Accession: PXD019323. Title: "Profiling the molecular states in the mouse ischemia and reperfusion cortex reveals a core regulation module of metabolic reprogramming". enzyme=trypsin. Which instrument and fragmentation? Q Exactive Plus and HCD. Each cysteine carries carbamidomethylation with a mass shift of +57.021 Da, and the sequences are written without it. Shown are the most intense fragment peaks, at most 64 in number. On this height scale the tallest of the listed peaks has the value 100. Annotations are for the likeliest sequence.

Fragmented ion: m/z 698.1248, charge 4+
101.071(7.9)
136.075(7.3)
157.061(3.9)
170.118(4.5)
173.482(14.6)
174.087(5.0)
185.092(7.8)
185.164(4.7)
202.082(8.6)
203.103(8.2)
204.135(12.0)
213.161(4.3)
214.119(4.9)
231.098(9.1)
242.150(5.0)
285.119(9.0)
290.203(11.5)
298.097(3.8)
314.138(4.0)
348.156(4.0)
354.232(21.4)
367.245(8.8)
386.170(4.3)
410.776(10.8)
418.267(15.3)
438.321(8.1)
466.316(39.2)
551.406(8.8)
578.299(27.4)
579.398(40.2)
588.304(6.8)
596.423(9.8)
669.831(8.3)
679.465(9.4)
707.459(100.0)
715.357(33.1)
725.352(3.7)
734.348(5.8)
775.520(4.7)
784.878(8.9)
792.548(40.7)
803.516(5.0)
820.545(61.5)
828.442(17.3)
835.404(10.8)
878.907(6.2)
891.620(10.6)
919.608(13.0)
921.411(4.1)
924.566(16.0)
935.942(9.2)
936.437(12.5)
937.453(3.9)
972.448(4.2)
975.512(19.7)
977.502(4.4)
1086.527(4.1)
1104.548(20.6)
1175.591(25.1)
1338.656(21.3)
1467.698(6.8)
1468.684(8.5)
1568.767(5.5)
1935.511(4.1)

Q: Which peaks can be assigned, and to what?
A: 101.071 = imm(Q), 136.075 = imm(Y), 174.087 = int. NS-28, 185.092 = int. TT-18, 185.164 = int. LV-28, 202.082 = int. NS, 203.103 = int. TT, 204.135 = y2, 213.161 = int. LV, 214.119 = int. VN, 231.098 = int. TE, 242.150 = int. LQ, 290.203 = b5^2, 298.097 = int. HC, 348.156 = int. AEF, 354.232 = b6^2, 367.245 = b3, 410.776 = b7^2, 418.267 = y3, 438.321 = a4, 466.316 = b4, 551.406 = a5, 578.299 = y4, 579.398 = b5, 588.304 = y9^2, 669.831 = y10^2, 679.465 = a6, 707.459 = b6, 715.357 = y5, 725.352 = y11-18^2, 734.348 = y11^2, 784.878 = y12^2, 792.548 = a7, 803.516 = b7-17, 820.545 = b7, 828.442 = y6, 835.404 = y13^2, 891.620 = a8, 919.608 = b8, 935.942 = y15^2, 936.437 = y15^2 isotope, 975.512 = y7, 1104.548 = y8, 1175.591 = y9, 1338.656 = y10, 1467.698 = y11

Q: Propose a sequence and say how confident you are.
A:
1. RPLVLQLVNSTTEYAEFLHCK(+86.04)GK - very likely